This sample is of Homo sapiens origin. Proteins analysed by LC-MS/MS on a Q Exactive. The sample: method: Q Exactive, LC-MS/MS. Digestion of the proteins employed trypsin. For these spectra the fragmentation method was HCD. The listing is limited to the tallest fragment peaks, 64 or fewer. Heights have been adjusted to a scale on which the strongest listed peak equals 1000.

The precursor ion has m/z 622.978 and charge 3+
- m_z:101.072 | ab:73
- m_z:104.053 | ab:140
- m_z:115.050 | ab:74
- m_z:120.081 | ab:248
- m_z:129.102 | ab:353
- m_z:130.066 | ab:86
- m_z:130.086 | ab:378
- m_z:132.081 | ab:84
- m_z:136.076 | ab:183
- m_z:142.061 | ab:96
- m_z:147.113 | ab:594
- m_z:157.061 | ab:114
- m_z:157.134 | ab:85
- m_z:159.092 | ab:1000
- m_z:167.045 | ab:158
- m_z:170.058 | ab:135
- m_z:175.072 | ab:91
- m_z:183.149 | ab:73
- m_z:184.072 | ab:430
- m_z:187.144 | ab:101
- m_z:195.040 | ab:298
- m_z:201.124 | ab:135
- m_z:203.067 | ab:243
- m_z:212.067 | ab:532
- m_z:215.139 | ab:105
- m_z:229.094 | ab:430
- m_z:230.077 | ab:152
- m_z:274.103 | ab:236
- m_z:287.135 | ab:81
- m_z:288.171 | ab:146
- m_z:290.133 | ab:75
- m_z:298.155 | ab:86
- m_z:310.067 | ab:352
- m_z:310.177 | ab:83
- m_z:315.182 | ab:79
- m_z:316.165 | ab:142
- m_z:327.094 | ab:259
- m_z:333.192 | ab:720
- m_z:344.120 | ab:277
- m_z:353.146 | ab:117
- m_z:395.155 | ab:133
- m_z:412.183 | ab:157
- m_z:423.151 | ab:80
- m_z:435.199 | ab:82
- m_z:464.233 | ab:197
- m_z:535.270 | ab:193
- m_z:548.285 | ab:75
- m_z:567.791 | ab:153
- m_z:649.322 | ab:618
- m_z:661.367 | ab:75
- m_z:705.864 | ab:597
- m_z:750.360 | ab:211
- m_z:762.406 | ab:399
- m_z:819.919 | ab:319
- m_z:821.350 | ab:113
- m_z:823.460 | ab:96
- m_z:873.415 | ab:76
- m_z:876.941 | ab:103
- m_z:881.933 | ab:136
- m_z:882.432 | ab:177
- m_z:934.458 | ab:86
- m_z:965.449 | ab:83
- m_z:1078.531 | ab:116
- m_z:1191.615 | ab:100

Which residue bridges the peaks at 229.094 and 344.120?
That is a gap of 115.026, so it matches aspartate (D) (residue mass 115.027).

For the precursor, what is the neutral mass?
1865.912 Da, which is the difference m/z − 1.00728 multiplied by 3.

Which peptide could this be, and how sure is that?
NNDLLYRDLSQAMWK - 99%

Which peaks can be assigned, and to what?
101.072 imm. Q, 104.053 imm. M, 129.102 y1-H2O, 130.086 y1-NH3, 136.076 imm. Y, 147.113 y1, 159.092 imm. W, 201.124 internal-LS, 212.067 b2-NH3, 229.094 b2, 230.077 internal-ND, 287.135 internal-SQA, 315.182 y2-H2O, 316.165 y2-NH3, 327.094 b3-NH3, 333.192 y2, 344.120 b3, 435.199 internal-YRD, 464.233 y3, 535.270 y4, 548.285 internal-LYRD, 567.791 y9^2, 649.322 y10^2, 705.864 y11^2, 750.360 y6, 762.406 y12^2, 819.919 y13^2, 876.941 y14^2

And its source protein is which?
Unconventional myosin-Ib (MYO1B, O43795), residues 530 to 544.

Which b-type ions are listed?
b2 and b3.

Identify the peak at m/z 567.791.
The signal at m/z 567.791 is annotated y9^2: the last 9 residues (RDLSQAMWK), charge 2+.